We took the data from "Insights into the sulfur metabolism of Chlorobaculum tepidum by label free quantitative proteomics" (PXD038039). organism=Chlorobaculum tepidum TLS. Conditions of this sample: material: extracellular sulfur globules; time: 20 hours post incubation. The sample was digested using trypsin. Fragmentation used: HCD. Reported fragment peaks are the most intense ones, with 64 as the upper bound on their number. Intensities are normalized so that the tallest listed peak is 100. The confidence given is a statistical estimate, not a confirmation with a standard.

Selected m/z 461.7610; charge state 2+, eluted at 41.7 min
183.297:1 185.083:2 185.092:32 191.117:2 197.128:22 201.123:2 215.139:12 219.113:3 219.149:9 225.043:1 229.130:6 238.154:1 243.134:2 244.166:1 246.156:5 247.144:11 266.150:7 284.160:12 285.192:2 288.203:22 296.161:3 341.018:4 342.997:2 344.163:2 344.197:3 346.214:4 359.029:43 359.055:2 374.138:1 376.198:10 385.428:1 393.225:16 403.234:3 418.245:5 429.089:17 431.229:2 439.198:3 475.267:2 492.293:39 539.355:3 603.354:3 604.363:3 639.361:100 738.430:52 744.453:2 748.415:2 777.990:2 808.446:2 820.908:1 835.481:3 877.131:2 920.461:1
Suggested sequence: SPVFVFAR
Chance of being right: 99%
Mods: none
Molecular formula: C45H67N11O10
Calculated monoisotopic mass: 921.5072 Da
Explained intensity: 70%
Backbone bonds with an ion: 6 of 7
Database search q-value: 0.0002
Precursor neutral mass: 921.507 Da
Order not shown by the fragments: A7-R8
Peaks accounted for: {"246.156": "y2", "393.225": "y3", "492.293": "y4", "639.361": "y5", "738.430": "y6", "835.481": "y7", "418.245": "y7^2", "185.092": "b2", "284.160": "b3", "431.229": "b4", "229.130": "y2-NH3", "376.198": "y3-NH3", "475.267": "y4-NH3", "266.150": "b3-H2O", "403.234": "a4", "191.117": "internal FA-CO", "197.128": "internal PV", "219.113": "internal FA", "219.149": "internal VF-CO", "247.144": "internal VF", "344.197": "internal PVF", "346.214": "internal VFV"}